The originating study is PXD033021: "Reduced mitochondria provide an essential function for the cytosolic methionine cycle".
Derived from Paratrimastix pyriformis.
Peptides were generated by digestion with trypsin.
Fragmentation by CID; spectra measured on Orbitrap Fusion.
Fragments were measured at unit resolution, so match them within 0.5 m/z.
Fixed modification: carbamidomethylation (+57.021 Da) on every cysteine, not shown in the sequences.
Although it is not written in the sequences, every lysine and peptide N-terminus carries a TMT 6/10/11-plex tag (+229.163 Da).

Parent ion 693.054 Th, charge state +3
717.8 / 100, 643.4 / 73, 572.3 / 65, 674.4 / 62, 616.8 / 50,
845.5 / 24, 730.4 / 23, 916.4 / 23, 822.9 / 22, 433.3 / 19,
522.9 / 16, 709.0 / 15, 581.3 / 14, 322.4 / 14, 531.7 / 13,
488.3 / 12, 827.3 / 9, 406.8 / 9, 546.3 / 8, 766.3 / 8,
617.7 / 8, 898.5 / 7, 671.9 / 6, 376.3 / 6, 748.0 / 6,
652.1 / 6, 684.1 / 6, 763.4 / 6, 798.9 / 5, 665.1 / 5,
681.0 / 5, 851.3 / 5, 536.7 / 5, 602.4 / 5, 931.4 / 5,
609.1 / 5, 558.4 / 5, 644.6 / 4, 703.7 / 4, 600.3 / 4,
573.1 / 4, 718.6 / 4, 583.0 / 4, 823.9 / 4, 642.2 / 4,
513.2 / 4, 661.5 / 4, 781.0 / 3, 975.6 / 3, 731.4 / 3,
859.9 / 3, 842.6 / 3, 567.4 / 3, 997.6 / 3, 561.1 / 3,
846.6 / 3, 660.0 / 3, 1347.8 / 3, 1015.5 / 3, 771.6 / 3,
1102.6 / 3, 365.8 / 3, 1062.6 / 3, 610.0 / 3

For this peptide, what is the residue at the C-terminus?
Lysine, i.e. K.

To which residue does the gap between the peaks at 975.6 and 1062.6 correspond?
Peak-to-peak difference 87.0; matches serine (S), residue mass 87.0.

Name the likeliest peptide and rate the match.
GGHAIFYSVADSPLGK
Match probability: 99%
Next best: none close

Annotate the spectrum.
376.3,y1
433.3,y2
546.3,y3
643.4,y4
322.4,y4^2
730.4,y5
845.5,y6
916.4,y7
1015.5,y8
1102.6,y9
763.4,y12^2
798.9,y13^2
406.8,b6^2
975.6,b7
488.3,b7^2
1062.6,b8
531.7,b8^2
581.3,b9^2
616.8,b10^2
1347.8,b11
674.4,b11^2
717.8,b12^2
822.9,b14^2
827.3,y6-H2O
898.5,y7-H2O
522.9,b8-H2O^2
572.3,b9-H2O^2
709.0,b12-H2O^2
644.6,y4 iso1
731.4,y5 iso1
846.6,y6 iso1

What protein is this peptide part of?
ornithine carbamoyltransferase (PAPYR_1385, A0ABQ8UXT3), residues 65 to 80.